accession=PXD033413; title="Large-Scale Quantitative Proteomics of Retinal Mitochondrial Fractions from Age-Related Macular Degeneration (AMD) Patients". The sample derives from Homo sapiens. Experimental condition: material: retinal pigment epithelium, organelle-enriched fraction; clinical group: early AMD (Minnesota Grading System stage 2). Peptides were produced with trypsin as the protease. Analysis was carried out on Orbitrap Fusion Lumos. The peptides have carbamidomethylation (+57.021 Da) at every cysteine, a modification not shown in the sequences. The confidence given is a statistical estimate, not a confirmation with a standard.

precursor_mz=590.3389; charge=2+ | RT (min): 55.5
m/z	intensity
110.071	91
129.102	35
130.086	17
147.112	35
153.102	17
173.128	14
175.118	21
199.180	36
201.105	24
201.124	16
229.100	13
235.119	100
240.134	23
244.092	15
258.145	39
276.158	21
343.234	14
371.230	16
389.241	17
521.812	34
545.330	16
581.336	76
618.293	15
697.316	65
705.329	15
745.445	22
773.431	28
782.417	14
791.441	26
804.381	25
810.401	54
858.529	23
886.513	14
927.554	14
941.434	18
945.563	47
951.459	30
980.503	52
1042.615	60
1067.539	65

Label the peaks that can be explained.
147.112,y1+
276.158,y2+
389.241,y3+
545.330,y5+
745.445,y7+
858.529,y8+
945.563,y9+
1042.615,y10+
521.812,y10++
235.119,b2+
791.441,b8+
129.102,y1-H2O+
130.086,y1-NH3+
258.145,y2-H2O+
371.230,y3-H2O+
927.554,y9-H2O+
773.431,b8-H2O+
886.513,b9-H2O+
581.336,prec-H2O++
110.071,imm H

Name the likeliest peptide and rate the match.
HPSLSIGVLEK 99%
Probably mixed in: ISGLIYEETR (2+), giving y1+ 175.118, b2+ 201.124, y5+ 697.316, y6+ 810.401, y8+ 980.503, y9+ 1067.539